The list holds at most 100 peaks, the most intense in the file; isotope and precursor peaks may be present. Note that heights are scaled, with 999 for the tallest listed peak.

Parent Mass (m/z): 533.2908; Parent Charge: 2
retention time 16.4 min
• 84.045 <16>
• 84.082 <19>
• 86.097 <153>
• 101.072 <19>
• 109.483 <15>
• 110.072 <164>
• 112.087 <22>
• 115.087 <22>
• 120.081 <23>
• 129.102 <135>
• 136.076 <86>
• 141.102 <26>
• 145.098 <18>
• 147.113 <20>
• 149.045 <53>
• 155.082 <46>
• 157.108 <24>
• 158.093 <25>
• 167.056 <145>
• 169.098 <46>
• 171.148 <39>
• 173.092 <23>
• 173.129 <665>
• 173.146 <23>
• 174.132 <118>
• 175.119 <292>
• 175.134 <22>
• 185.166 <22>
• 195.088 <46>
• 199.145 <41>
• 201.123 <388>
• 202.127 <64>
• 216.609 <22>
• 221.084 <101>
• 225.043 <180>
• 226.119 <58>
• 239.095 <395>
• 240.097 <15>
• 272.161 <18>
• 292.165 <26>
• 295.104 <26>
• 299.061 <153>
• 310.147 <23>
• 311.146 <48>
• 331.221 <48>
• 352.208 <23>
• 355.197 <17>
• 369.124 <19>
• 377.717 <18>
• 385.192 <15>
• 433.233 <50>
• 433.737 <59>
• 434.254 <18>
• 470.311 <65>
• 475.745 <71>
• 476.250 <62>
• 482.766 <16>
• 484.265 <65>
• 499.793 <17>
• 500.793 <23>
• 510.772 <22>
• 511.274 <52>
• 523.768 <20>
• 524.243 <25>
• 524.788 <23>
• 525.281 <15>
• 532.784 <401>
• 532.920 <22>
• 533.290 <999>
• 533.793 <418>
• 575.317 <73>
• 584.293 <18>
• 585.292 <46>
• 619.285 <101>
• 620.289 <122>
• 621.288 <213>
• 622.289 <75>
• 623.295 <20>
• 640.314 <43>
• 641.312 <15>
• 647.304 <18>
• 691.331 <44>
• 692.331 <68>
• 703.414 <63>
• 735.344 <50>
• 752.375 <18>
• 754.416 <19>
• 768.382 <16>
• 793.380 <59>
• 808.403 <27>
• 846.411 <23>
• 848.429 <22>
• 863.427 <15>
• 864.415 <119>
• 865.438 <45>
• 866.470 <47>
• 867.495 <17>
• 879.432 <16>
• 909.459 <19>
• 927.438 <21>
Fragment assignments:
* 84.05 = imm. E-H2O
* 86.10 = imm. L/I
* 112.09 = imm. R-NH3
* 136.08 = imm. Y
* 157.11 = y(1)-H2O
* 158.09 = y(1)-NH3
* 173.13 = a(2)
* 174.13 = a(2) isotope
* 175.12 = y(1)
* 175.13 = a(2) 2nd isotope
* 201.12 = b(2)
* 202.13 = b(2) isotope
* 331.22 = y(2)
* 433.23 = y(6)(2+)
* 482.77 = y(7)(2+)
* 533.29 = precursor(2+)
* 533.79 = precursor(2+) isotope
* 735.34 = b(6)
* 752.38 = y(5)
* 848.43 = y(6)-NH3
* 865.44 = y(6)
Rank 1: TVIYEERR - 0.90
PTMs: none
Elemental formula: C46H76N14O15
Calculated mass: 1064.5615 Da
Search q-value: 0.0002
Protein's organism: Frankia alni
Observed mass: 1064.567 Da
Residues the ladder does not order: Y4-E6

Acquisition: Origin (species): Frankia alni ACN14a. Conditions of this sample: strain: ACN14a. Proteolysis: trypsin. MS used: Q Exactive.